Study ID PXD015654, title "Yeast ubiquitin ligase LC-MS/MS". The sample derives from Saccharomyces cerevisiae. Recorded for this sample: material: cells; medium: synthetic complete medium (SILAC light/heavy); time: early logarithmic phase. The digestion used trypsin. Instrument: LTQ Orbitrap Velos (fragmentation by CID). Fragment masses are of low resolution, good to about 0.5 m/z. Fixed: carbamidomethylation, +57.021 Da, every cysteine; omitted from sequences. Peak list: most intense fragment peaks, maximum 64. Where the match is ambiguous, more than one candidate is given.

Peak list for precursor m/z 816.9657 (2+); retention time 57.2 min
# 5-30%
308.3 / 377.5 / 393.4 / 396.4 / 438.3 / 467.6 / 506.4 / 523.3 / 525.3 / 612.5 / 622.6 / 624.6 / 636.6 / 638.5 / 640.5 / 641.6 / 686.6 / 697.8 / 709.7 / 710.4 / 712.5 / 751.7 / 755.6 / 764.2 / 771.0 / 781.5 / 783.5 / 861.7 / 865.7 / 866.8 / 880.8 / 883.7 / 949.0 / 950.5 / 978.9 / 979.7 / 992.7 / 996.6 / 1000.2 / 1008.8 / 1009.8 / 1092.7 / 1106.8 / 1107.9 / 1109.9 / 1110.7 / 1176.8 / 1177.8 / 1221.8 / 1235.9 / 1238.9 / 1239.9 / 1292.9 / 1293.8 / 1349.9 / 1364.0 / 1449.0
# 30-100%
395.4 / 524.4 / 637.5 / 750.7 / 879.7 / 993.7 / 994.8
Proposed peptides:
- IGVADAINELLEPIR(+10) (very strong)
Modifications: a heavy SILAC label on R15; Theoretical neutral mass: 1631.9122 Da; Mass error: +2.9 ppm; Intensity explained: 73%; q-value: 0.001; Observed mass: 1631.917 Da
Matched peaks: 377.5 -> y3-H2O; 395.4 -> y3; 396.4 -> y3 isotope; 438.3 -> b5-H2O; 506.4 -> y4-H2O; 524.4 -> y4; 525.3 -> y4 isotope; 612.5 -> a7; 622.6 -> b7-H2O; 637.5 -> y5; 638.5 -> y5 isotope; 640.5 -> b7; 641.6 -> b7 isotope; 750.7 -> y6; 751.7 -> y6 isotope; 861.7 -> y7-H2O; 879.7 -> y7; 880.8 -> y7 isotope; 883.7 -> b9; 993.7 -> y8; 994.8 -> y8 isotope; 996.6 -> b10; 1092.7 -> b11-NH3; 1106.8 -> y9; 1107.9 -> y9 isotope; 1109.9 -> b11; 1177.8 -> y10; 1221.8 -> b12-NH3; 1238.9 -> b12; 1239.9 -> b12 isotope; 1292.9 -> y11; 1293.8 -> y11 isotope; 1364.0 -> y12; 1449.0 -> b14